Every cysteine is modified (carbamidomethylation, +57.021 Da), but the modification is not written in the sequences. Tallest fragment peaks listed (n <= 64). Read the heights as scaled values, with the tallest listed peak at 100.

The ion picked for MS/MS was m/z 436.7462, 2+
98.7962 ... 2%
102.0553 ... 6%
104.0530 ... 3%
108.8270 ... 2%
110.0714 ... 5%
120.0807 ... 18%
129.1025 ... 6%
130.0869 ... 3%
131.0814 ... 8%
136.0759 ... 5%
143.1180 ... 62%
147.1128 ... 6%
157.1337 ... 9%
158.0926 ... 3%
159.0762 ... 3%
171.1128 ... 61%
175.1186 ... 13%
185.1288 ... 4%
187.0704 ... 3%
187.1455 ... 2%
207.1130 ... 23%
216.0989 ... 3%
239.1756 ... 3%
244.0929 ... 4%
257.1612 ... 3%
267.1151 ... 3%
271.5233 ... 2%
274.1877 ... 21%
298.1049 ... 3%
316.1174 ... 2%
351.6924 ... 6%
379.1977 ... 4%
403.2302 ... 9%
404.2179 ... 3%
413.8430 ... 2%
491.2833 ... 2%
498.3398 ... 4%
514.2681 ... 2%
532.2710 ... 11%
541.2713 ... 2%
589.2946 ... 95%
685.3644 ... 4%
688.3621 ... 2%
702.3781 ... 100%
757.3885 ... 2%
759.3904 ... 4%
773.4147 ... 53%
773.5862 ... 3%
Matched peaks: 175.12 [y1 +R], 274.19 [y2 +V], 403.23 [y3 +E], 532.27 [y4 +E], 589.29 [y5 +G], 702.38 [y6 +L], 351.69 [y6 2+], 773.41 [y7 +A], 171.11 [b2 +VA], 158.09 [y1-NH3], 257.16 [y2-NH3], 143.12 [a2], 157.13 [int. AL-CO], 159.08 [int. GE-CO], 185.13 [int. AL], 187.07 [int. GE], 102.06 [E immonium]
Proposed sequence: VALGEEVR (99%)
Molecular formula: C37H65N11O13; Theoretical neutral mass: 871.4763 Da; Explained intensity: 77%; Bonds covered: 7 of 7; Organism: Ramazzottius varieornatus

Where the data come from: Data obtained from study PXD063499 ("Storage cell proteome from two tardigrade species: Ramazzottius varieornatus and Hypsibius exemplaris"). The study's record names Ramazzottius varieornatus and Hypsibius exemplaris. Storage cells from 100 starved adults per replicate isolated in HBSS, filtered (35 µm), processed with iST kit (lysis, trypsin digestion); nanoLC C18 120 min gradient, Orbitrap Exploris 480 with FAIMS (CV -45/-60), DDA HCD. The sample: material: storage cells; treatment: starved 48 h. Proteins were subjected to digestion with trypsin. Precursors were fragmented using HCD; instrument: Orbitrap Exploris 480.